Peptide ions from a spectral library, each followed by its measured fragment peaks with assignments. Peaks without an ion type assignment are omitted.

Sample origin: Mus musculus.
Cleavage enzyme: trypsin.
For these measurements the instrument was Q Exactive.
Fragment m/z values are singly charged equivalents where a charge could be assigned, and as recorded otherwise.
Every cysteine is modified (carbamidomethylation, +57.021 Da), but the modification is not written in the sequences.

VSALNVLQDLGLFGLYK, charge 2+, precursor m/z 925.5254
240.135|100.0% "b3-H2O"
169.098|66.3% "b2-H2O"
310.178|66.2% "y2"
627.352|64.5% "y5"
480.284|61.5% "y4"
1266.709|57.6% "y11"
797.456|50.3% "y7"
468.246|43.1% "b5-NH3"
228.135|40.1% "internal LN"
258.145|36.9% "b3"
910.544|32.3% "y8"
485.273|32.1% "b5"
214.119|30.0% "internal NV"
1025.571|29.7% "y9"
1136.603|28.1% "y10-NH3"
327.205|26.5% "internal LNV"
299.173|23.0% "internal ALN"
1153.629|22.6% "y10"
186.124|21.2% "internal NV-CO"
386.204|20.3% "internal SALN"
318.182|20.3% "internal GLF"
147.113|17.1% "y1"
343.235|15.9% "a4"
136.076|15.4% "Y immonium"
357.178|15.3% "internal LQD"
187.108|15.0% "b2"
467.261|14.3% "b5-H2O"
371.230|14.0% "b4"
129.102|13.9% "y1-H2O"
185.129|13.2% "internal AL"
740.434|12.1% "y6"
286.141|11.6% "internal DLG"
157.134|11.5% "internal AL-CO"
584.345|11.2% "b6"
567.320|11.0% "b6-NH3"
1479.829|10.9% "y13"
399.223|9.7% "internal DLGL"
130.087|9.1% "y1-NH3"
414.199|9.1% "internal QDLG"
292.167|9.1% "y2-H2O"
353.219|7.6% "b4-H2O"
159.077|6.9% "internal SA"
242.152|6.7% "internal LQ"
Chance of being right: 99%

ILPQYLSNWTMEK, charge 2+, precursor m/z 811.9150
226.119|100.0% "internal PQ"
895.397|31.0% "y7"
389.181|30.7% "y3-H2O"
199.181|25.7% "a2"
1008.485|23.4% "y8"
129.102|23.1% "y1-H2O"
198.123|22.0% "internal PQ-CO"
1171.540|20.8% "y9"
147.112|18.0% "y1"
508.244|16.0% "y4"
258.145|14.2% "y2-H2O"
136.075|13.2% "Y immonium"
227.176|12.1% "b2"
276.155|11.7% "y2"
407.196|9.4% "y3"
159.091|8.3% "W immonium"
130.086|7.2% "y1-NH3"
201.124|3.2% "internal LS"
233.095|3.2% "internal TM"
1282.573|2.9% "y10-NH3"
808.372|2.7% "y6"
694.330|2.7% "y5"
362.138|2.2% "internal TME"
211.143|2.1% "internal LP"
183.113|2.1% "internal LS-H2O"
202.084|2.0% "internal SN"
183.149|1.9% "internal LP-CO"
Chance of being right: 99%

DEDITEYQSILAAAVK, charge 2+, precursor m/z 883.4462
360.105|100.0% "b3"
245.077|68.8% "b2"
217.082|34.6% "a2"
201.124|20.9% "internal SI"
459.293|19.1% "y5"
572.376|17.6% "y6"
388.255|16.0% "y4"
1293.698|14.8% "y12"
772.495|14.4% "y8"
1063.624|11.9% "y10"
342.094|11.8% "b3-H2O"
231.098|9.8% "internal TE"
147.112|9.7% "y1"
136.076|8.8% "Y immonium"
317.219|8.7% "y3"
197.129|7.7% "internal IT-H2O"
246.181|7.1% "y2"
312.156|7.0% "internal DIT-H2O"
330.167|6.7% "internal DIT"
292.130|5.9% "internal YQ"
203.102|4.6% "internal TE-CO"
214.119|4.5% "internal AAA"
213.087|4.4% "internal TE-H2O"
129.102|4.4% "y1-H2O"
445.197|4.0% "a4"
130.086|3.9% "y1-NH3"
685.464|3.8% "y7"
900.552|3.6% "y9"
215.138|3.1% "internal IT"
574.234|2.9% "b5"
227.066|2.8% "b2-H2O"
473.190|2.5% "b4"
Chance of being right: 99%

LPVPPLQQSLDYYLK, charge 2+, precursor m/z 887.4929
136.076|100.0% "Y immonium"
211.145|97.9% "b2"
183.150|54.7% "a2"
147.113|43.1% "y1"
1464.769|42.1% "y12"
260.197|31.5% "y2"
292.203|29.2% "b3-H2O"
129.103|28.3% "y1-H2O"
130.086|24.5% "y1-NH3"
1367.727|23.2% "y11"
436.257|21.2% "internal PPLQ"
586.325|20.1% "y4"
564.317|16.3% "internal PPLQQ"
308.198|14.4% "internal PPL"
169.133|13.0% "internal PV-CO"
197.129|12.7% "internal PV"
423.261|9.8% "y3"
339.205|9.5% "internal PLQ"
901.469|8.5% "y7"
310.213|8.4% "b3"
299.140|7.4% "internal YY-CO"
201.124|7.0% "internal SL"
407.265|6.8% "b4"
173.128|4.6% "internal SL-CO"
1157.585|4.3% "y9"
327.133|4.3% "internal YY"
242.187|3.6% "y2-H2O"
1029.532|3.3% "y8"
1011.519|3.0% "y8-H2O"
701.355|2.9% "y5"
1270.671|2.7% "y10"
195.114|2.0% "internal PP"
555.243|2.0% "internal LDYY"
467.261|1.7% "internal PLQQ"
Chance of being right: 99%